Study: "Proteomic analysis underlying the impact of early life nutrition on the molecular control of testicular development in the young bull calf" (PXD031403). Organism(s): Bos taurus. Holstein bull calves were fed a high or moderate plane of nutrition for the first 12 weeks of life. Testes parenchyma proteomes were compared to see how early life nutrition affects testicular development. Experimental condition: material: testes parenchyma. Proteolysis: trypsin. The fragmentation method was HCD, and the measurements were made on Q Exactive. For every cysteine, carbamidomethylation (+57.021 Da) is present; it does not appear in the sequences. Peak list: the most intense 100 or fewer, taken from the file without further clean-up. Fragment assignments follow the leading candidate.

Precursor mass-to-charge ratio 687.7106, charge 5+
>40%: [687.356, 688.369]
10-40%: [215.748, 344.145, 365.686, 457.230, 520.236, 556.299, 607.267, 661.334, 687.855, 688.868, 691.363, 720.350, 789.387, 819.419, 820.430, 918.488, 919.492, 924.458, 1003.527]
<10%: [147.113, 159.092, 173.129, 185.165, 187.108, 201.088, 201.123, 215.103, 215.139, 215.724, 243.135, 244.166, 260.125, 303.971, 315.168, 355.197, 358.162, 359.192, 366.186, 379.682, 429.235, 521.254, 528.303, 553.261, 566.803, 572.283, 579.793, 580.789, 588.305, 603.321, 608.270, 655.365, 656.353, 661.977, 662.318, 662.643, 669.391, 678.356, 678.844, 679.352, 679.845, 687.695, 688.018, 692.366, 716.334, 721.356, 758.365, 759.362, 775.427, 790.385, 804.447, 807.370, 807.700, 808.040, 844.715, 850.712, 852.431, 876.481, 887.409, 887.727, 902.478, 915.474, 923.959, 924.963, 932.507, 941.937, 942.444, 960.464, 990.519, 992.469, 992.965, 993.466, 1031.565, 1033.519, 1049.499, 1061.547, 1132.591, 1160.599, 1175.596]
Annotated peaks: 147.113 is y1 +K; 941.937 is y15++; 992.469 is y16++ +T; 661.977 is y16+++; 716.334 is y17+++ +Y; 807.370 is y20+++ +GDT; 215.103 is b2 +VD; 572.283 is b5 +RNS; 758.365 is b6 +W; 379.682 is b6++; 359.192 is y3-NH3; 960.464 is y16-CH4SO++; 187.108 is a2; 159.092 is immonium W; 807.700 is y20+++ isotope; 808.040 is y20+++ 2nd isotope; 942.444 is y15++ isotope; 992.965 is y16++ isotope; 993.466 is y16++ 2nd isotope
Possible identities:
1. VDRNSWQEGDTYTCVVM[+15.9949]HEALHNHYTQK [90%]
Elemental formula: C146H216N44O49S2
Matched intensity: 11%
Bond coverage: 8 of 27
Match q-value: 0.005
Residues whose order the peaks leave open: V1-D2, R3-S5, Q7-E8, G9-T11, C14-Q27
Probable second peptide in the scan: VDEIVVLSGDNSK [z=2] - 344.145 is b3; 457.230 is b4; 520.236 is y5; 556.299 is b5; 607.267 is y6; 655.365 is b6; 720.350 is y7; 819.419 is y8; 918.488 is y9